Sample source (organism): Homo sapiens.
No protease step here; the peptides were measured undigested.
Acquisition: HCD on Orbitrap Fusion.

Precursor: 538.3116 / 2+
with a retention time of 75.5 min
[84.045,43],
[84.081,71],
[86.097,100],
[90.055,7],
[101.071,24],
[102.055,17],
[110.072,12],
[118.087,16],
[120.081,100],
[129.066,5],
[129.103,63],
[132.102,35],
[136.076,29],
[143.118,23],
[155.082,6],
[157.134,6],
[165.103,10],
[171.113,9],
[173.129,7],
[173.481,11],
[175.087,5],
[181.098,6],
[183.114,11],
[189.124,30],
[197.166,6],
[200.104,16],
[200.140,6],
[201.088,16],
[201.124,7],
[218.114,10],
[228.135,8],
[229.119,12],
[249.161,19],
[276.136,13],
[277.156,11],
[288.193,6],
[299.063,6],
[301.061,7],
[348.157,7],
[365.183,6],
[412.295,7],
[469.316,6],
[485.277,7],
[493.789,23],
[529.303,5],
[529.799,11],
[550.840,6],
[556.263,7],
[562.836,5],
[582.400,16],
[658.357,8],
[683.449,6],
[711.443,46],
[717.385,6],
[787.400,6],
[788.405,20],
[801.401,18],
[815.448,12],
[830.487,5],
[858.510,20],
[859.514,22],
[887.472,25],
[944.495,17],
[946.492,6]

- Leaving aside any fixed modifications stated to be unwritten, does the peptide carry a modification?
  No reportable modification.

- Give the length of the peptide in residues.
  It has 10 residues.

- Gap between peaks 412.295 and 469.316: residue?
  The residue matching the gap of 57.021 is glycine (G), residue mass 57.021.

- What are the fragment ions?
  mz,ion
90.06,y1 +A
218.11,y2 +Q
365.18,y3 +F
412.30,b4
469.32,b5 +G
582.40,b6 +L
711.44,b7 +E
858.51,b8 +F
493.79,b9^2+ +Q
200.10,y2-H2O
201.09,y2-NH3
348.16,y3-NH3
485.28,b9-NH3^2+
683.45,a7
529.30,precursor-H2O^2+
529.80,precursor-NH3^2+
228.14,int(GLG)
84.05,immonium E-H2O
84.08,immonium K-NH3
86.10,immonium L/I
101.07,immonium Q
102.06,immonium E
120.08,immonium F

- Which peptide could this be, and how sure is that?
  KLGLGLEFQA, probability 0.99

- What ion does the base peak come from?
  Peak at m/z 86.097, assigned immonium L/I: the immonium ion of leucine or isoleucine.

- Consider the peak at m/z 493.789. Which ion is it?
  m/z: 493.789 | Ion: b9^2+ | Description: the first 9 residues (KLGLGLEFQ), charge 2+

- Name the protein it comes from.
  Non-selective voltage-gated ion channel VDAC1 (VDAC1, P21796), residues 274 to 283.